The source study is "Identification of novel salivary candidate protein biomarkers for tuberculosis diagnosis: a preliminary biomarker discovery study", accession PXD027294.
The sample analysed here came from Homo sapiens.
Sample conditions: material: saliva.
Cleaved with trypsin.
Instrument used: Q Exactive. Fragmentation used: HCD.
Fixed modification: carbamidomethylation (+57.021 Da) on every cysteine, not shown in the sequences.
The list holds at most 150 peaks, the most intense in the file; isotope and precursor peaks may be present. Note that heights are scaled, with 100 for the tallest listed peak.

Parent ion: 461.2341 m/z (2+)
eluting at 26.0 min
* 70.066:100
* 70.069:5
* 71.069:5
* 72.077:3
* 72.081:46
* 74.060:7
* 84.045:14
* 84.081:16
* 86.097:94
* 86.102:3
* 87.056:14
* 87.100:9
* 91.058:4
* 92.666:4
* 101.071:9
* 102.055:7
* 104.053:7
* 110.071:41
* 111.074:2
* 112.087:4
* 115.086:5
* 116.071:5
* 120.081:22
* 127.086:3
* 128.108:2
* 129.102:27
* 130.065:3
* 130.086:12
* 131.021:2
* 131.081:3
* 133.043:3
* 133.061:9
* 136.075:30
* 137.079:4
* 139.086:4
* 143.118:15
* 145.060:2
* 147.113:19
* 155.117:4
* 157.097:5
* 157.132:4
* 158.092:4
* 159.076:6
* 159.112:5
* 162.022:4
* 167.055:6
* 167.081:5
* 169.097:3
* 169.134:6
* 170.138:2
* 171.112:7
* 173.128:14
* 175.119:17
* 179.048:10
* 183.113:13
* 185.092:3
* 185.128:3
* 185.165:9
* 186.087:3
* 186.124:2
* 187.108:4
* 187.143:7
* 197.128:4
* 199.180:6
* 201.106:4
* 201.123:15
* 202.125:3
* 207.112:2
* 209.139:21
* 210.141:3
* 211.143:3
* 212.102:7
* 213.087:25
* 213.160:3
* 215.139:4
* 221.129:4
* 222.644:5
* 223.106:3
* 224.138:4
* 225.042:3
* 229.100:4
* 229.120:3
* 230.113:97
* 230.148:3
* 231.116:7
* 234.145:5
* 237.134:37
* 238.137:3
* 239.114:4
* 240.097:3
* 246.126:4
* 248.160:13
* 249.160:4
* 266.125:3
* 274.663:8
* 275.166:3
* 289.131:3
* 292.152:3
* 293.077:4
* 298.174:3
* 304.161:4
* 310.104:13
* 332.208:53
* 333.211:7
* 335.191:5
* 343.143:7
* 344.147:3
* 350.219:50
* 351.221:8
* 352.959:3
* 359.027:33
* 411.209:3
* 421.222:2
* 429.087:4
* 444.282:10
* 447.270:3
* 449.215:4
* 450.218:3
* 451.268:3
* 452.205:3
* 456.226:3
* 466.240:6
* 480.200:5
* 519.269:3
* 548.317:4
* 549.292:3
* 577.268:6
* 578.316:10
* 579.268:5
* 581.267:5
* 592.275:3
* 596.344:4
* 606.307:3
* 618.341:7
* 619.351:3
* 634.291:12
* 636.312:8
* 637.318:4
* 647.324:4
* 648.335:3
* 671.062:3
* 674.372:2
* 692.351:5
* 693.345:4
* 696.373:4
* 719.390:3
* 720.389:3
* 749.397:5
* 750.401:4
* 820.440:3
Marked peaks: 133.061 y1 +N, 230.113 y2 +P, 237.134 b2 +HV, 350.219 b3 +I, 447.270 b4 +P, 224.138 b4^2, 578.316 b5 +M, 692.351 b6 +N, 212.102 y2-H2O, 213.087 y2-NH3, 332.208 b3-H2O, 209.139 a2, 185.165 internal VI-CO, 201.106 internal PM-CO, 211.143 internal IP, 213.160 internal VI, 229.100 internal PM, 343.143 internal PMN, 456.226 internal IPMN, 70.066 immonium P, 72.081 immonium V, 86.097 immonium L/I, 87.056 immonium N, 104.053 immonium M, 110.071 immonium H, 71.069 immonium P iso1, 87.100 immonium L/I iso1, 111.074 immonium H iso1, 210.141 a2 iso1, 231.116 y2 iso1, 238.137 b2 iso1, 333.211 b3-H2O iso1, 344.147 internal PMN iso1, 351.221 b3 iso1
First choice: HVIPMNPN (highly likely)
PTMs: none; Chemical formula: C40H64N12O11S; Theoretical neutral mass: 920.4538 Da; Explained intensity: 50%; Backbone bonds with an ion: 6 of 7; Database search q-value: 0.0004; Peptide ends: one end was not made by the enzyme